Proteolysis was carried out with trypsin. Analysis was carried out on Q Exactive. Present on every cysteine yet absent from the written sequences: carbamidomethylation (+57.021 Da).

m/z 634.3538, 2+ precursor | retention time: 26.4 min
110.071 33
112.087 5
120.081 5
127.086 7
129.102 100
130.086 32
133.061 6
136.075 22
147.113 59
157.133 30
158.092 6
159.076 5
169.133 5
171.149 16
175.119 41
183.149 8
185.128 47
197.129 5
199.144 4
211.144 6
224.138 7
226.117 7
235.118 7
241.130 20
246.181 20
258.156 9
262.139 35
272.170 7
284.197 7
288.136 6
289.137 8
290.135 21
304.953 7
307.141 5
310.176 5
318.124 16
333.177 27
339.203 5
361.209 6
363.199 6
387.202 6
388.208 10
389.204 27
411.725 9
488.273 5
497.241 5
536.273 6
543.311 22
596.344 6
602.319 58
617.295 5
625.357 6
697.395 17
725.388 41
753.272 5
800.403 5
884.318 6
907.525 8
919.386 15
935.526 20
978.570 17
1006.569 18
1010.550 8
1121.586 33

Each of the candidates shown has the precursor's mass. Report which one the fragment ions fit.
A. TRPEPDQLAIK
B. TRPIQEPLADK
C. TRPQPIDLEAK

B: TRPIQEPLADK. Matched fragment ions of the b and y series: 4 for A, 14 for B and 4 for C.

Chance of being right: 99%
Assignments: 147.113 = y1+; 262.139 = y2+; 333.177 = y3+; 543.311 = y5+; 800.403 = y7+; 1010.550 = y9+; 258.156 = b2+; 596.344 = b5+; 725.388 = b6+; 363.199 = b6++; 411.725 = b7++; 935.526 = b8+; 1006.569 = b9+; 1121.586 = b10+; 129.102 = y1-H2O+; 130.086 = y1-NH3+; 241.130 = b2-NH3+; 697.395 = a6+; 907.525 = a8+; 978.570 = a9+; 625.357 = prec-H2O++; 339.203 = internal PIQ; 112.087 = immonium R-NH3